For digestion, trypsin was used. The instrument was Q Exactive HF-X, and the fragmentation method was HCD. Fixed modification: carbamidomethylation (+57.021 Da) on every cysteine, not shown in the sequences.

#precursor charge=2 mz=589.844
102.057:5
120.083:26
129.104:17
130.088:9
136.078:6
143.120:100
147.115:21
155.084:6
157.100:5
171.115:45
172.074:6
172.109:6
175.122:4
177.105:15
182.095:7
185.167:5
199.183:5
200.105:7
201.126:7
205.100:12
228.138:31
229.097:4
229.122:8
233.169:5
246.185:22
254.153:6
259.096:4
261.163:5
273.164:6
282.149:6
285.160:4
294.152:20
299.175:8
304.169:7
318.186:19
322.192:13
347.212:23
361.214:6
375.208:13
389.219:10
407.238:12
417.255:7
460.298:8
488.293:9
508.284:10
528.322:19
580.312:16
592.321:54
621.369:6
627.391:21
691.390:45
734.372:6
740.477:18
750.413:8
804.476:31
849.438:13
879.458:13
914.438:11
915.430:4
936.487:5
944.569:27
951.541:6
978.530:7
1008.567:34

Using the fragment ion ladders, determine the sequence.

The precursor is at m/z 589.844, its charge is 2+, and its neutral mass is 1177.673 Da.

We read the y series from the C-terminus, starting from water plus a proton (19.018):
y1 147.115: +128.097 = K
y2 294.152: +147.037 = M(+15.99)
y3 407.238: +113.086 = L/I
y5 592.321: +185.083 = a gap consistent with A + N, or G + Q
y6 691.390: +99.069 = V
y7 804.476: +113.086 = L/I
y8 951.541: +147.065 = F
y9 1008.567: +57.026 = G
Between the last y ion and the whole peptide (MH+): 170.11 = a gap consistent with A + V, or G + L/I

b ions read from the N-terminal end; the starting point is a proton (1.007):
b2 171.115: +170.108 = a gap consistent with A + V, or G + L/I
b3 228.138: +57.023 = G
b4 375.208: +147.070 = F
b5 488.293: +113.085 = L/I

So far the sequence reads [170.108 Da]GFLV[185.083 Da]LM[Oxidation]K, with masses in place of the unread parts. L is written for L/I.

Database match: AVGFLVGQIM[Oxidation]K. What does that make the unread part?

AV accounts for the 170.108 gap (calc. 170.106).
GQ accounts for the 185.083 gap (calc. 185.080).
Peptide mass: 1177.653 Da (calculated).

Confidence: 0.99
Peaks accounted for: 120.083: imm F; 129.104: y_1-H2O; 130.088: y_1-NH3; 143.120: a_2; 147.115: y_1; 157.100: internal VG; 171.115: b_2; 177.105: internal GF-CO; 205.100: internal GF; 228.138: b_3; 233.169: internal FL-CO; 261.163: internal FL; 285.160: internal VGQ; 294.152: y_2; 304.169: internal VGF; 318.186: internal GFL; 347.212: a_4; 375.208: b_4; 407.238: y_3; 417.255: internal VGFL; 460.298: a_5; 488.293: b_5; 528.322: y_5-CH4SO; 592.321: y_5; 627.391: y_6-CH4SO; 691.390: y_6; 740.477: y_7-CH4SO; 804.476: y_7; 944.569: y_9-CH4SO; 951.541: y_8; 1008.567: y_9
Apparently also in the isolation window: QAVEEIFDVK/2 at m/z 589.32, with 200.105: b_2; 246.185: y_2; 299.175: b_3; 361.214: y_3; 508.284: y_4; 621.369: y_5; 750.413: y_6; 879.458: y_7; 978.530: y_8